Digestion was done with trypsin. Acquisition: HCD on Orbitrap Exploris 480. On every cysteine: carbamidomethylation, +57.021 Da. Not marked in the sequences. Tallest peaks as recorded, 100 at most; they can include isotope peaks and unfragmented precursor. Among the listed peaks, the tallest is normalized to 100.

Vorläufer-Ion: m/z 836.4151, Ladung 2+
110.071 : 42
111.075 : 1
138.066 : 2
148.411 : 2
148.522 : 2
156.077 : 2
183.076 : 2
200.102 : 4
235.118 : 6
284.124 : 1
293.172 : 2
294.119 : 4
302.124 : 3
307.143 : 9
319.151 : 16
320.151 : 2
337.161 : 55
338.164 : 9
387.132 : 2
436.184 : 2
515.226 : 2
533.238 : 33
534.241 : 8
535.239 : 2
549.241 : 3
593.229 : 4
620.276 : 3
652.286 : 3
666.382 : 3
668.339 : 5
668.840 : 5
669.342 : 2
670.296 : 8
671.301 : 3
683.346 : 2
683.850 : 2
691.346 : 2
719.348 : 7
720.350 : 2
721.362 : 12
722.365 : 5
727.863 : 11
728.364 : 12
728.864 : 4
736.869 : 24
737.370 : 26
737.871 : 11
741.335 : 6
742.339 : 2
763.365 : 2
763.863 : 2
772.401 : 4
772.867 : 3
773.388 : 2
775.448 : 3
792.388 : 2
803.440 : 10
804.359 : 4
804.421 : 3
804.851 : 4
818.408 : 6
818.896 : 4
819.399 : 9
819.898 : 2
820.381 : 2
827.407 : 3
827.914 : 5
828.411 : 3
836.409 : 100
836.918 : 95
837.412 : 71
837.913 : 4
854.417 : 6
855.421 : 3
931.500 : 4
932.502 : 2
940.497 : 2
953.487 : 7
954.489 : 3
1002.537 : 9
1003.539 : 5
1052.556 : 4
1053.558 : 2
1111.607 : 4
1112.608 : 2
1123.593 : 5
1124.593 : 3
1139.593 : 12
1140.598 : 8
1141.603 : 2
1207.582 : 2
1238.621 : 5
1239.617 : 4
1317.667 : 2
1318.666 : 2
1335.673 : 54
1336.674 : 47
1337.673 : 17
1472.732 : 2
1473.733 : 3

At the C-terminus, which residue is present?
Lysine, i.e. K.

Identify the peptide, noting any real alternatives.
#1 AQHPDAVVLAHPECK | high, 99%

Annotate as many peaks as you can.
- 110.071: imm. H
- 111.075: imm. H iso1
- 183.076: b2-NH3
- 200.102: b2
- 235.118: int(HP)
- 284.124: int(PDA)
- 307.143: y2
- 319.151: b3-H2O
- 320.151: b3-H2O iso1
- 337.161: b3
- 338.164: b3 iso1
- 387.132: int(PEC)
- 436.184: y3
- 515.226: y4-H2O
- 533.238: y4
- 534.241: y4 iso1
- 535.239: y4 iso2
- 549.241: b5
- 620.276: b6
- 652.286: y5-H2O
- 668.339: y12++
- 668.840: y12++ iso1
- 669.342: y12++ iso2
- 670.296: y5
- 671.301: y5 iso1
- 683.346: b13++
- 683.850: b13++ iso1
- 691.346: a7
- 719.348: b7
- 720.350: b7 iso1
- 727.863: y13-H2O++
- 728.364: y13-H2O++ iso1
- 728.864: y13-H2O++ iso2
- 736.869: y13++
- 737.370: y13++ iso1
- 737.871: y13++ iso2
- 741.335: y6
- 742.339: y6 iso1
- 763.365: b14++
- 763.863: b14++ iso1
- 792.388: y14-NH3++
- 818.408: b8
- 827.407: p-H2O++
- 827.914: p-H2O++ iso1
- 828.411: p-H2O++ iso2
- 854.417: y7
- 855.421: y7 iso1
- 931.500: b9
- 932.502: b9 iso1
- 953.487: y8
- 954.489: y8 iso1
- 1002.537: b10
- 1003.539: b10 iso1
- 1052.556: y9
- 1053.558: y9 iso1
- 1123.593: y10
- 1124.593: y10 iso1
- 1139.593: b11
- 1140.598: b11 iso1
- 1141.603: b11 iso2
- 1238.621: y11
- 1239.617: y11 iso1
- 1317.667: y12-H2O
- 1318.666: y12-H2O iso1
- 1335.673: y12
- 1336.674: y12 iso1
- 1337.673: y12 iso2
- 1472.732: y13
- 1473.733: y13 iso1

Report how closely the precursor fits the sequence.
Since the calculated m/z is 836.4172, the error works out to -2.5 ppm.

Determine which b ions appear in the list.
b2, b3, b5, b6, b7, b8, b9, b10, b11, b13 and b14.

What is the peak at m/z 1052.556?
m/z 1052.556 is assigned as y9, that is, the last 9 residues (VVLAHPECK), charge 1+.

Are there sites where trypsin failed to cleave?
None were missed.